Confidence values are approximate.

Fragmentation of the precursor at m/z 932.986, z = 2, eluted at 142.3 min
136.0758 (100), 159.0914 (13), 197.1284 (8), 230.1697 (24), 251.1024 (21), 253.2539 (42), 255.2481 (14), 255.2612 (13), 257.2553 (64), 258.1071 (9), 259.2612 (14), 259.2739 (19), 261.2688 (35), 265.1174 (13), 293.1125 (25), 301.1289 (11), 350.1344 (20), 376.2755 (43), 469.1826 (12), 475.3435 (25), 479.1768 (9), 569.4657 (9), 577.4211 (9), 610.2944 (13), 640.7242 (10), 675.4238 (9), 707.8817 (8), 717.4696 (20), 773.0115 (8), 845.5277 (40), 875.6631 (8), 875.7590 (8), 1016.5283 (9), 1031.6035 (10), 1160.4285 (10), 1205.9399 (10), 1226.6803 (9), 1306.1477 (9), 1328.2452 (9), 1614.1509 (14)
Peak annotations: 376.28 = y_1 +K(+229.16); 475.34 = y_2 +V; 717.47 = y_4 +EI; 845.53 = y_6 +GA; 1031.60 = y_7 +W; 350.13 = b_3 +ADY; 479.18 = b_4 +E; 258.11 = internal GAE; 136.08 = imm. Y; 159.09 = imm. W; 230.17 = whole tag
Assignment: ADYEIQNWGAEIVK(+229.16) - 0.70 or ADYELQNWGAELVK(+229.16) - 0.30
These differ only by I and L, which have the same mass.

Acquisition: The sample material stems from Mytilus galloprovincialis. Experimental condition: run type: fraction series; material: hemocytes; tmt mix: 5 control and 5 Vibrio splendidus infected pools; fraction: high pH fraction 3. Proteolytic enzyme: trypsin. The peptides were measured on LTQ Orbitrap Elite.